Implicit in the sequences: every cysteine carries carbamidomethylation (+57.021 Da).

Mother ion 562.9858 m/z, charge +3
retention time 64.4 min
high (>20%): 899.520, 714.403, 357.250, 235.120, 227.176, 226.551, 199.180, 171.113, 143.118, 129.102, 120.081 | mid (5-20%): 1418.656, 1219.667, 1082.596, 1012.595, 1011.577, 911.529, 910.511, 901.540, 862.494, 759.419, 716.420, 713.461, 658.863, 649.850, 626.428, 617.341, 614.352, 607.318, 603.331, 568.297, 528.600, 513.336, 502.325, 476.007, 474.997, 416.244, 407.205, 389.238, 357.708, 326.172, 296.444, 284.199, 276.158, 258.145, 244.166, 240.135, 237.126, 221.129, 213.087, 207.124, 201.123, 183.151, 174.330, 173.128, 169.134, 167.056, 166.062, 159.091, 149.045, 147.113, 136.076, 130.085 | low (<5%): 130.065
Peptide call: GLSLPHATPVPDIIEK (very high)
Mass error: +0.2 ppm
Share of listed intensity explained: 37%
Protein: non-specific serine/threonine protein kinase (FOMPIDRAFT_1021646, S8FUH0)
Observed mass: 1685.936 Da
Stretches of unproven order: G1-L2, P9-V10
Assigned peaks: 143.118 -> a2, 714.403 -> y6, 129.102 -> y1-H2O, 171.113 -> b2, 910.511 -> y8, 326.172 -> int PDI, 147.113 -> y1, 759.419 -> b8-H2O, 258.145 -> b3, 658.863 -> y12²⁺, 1082.596 -> y10, 276.158 -> y2, 1011.577 -> y9, 407.205 -> int PHAT, 240.135 -> b3-H2O, 357.708 -> y6²⁺, 502.325 -> y4, 389.238 -> y3, 130.085 -> y1-NH3, 649.850 -> b13²⁺, 568.297 -> int PDIIE, 1219.667 -> y11, 617.341 -> y5
Probably co-isolated: LLGESLGVPIK [z=2] - 227.176 -> b2, 284.199 -> b3, 357.250 -> y3, 513.336 -> y5, 899.520 -> y9

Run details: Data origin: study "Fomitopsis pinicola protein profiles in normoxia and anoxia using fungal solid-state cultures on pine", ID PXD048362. This sample is of Fomitopsis pinicola origin. Peptides were generated by digestion with trypsin. Measurements were performed with Orbitrap Exploris 480 as the instrument.